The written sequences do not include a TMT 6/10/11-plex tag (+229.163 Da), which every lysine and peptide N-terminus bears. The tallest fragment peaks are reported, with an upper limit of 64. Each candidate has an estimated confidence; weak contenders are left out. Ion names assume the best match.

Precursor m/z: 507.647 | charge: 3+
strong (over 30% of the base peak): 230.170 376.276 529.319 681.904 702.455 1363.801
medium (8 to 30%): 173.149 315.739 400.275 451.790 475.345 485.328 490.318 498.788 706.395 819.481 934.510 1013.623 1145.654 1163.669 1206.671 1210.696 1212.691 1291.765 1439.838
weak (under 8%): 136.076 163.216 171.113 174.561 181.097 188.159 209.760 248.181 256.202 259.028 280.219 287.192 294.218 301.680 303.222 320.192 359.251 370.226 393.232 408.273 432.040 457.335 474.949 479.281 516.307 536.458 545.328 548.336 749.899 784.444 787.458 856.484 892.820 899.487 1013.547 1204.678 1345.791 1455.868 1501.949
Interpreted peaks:
m/z 702.455: b2
m/z 230.170: intact tag
m/z 376.276: y1
m/z 819.481: y5
m/z 706.395: y4
m/z 490.318: y2
m/z 934.510: y6
m/z 1145.654: b6
m/z 451.790: b4++
m/z 516.307: b5++
m/z 408.273: b3++
m/z 359.251: y1-NH3
m/z 294.218: b1++
Shortlist:
- KDISENK, 0.99
PTMs: only the fixed ones | Calculated mass: 1519.9178 Da | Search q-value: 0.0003 | Observed mass: 1519.919 Da | Order taken from the database: none

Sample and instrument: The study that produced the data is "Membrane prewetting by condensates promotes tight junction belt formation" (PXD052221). Sample from Canis lupus familiaris. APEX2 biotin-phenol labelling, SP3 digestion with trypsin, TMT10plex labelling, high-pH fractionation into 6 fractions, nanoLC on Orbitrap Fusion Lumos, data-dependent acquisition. Recorded for this sample: strain: MDCK-II. Protease for the digest: trypsin. Note that the instrument was Orbitrap Fusion Lumos.